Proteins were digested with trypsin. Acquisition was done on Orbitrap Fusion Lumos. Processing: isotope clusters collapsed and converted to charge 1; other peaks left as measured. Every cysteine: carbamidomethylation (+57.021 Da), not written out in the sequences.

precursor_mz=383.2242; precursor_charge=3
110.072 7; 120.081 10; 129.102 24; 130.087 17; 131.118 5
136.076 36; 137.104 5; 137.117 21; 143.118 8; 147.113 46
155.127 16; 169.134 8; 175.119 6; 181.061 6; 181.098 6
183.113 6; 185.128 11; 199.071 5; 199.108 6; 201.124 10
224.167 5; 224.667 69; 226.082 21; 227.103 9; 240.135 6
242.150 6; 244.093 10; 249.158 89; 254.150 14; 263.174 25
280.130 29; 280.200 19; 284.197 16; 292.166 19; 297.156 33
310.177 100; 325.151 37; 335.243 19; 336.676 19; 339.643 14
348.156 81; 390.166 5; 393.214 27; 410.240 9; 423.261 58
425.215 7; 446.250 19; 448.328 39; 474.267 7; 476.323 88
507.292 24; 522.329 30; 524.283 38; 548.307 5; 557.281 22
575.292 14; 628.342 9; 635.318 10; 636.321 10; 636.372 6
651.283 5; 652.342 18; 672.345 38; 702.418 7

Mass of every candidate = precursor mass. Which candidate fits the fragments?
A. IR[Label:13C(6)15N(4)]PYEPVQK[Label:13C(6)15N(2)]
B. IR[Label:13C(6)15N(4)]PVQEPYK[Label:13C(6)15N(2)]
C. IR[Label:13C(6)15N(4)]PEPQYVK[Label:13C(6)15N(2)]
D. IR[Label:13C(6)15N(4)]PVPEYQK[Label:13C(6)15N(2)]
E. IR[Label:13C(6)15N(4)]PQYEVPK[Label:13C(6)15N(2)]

Candidate D.

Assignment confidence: 99%
Assigned peaks:
Y immonium	136.076
y1-H2O+	137.117
y1+	155.127
b2-NH3+	263.174
b2+	280.200
y5++	336.676
internal PEY	390.166
y3+	446.250
a4+	448.328
b4+	476.323
y4-H2O+	557.281
y4+	575.292
y5+	672.345
b6+	702.418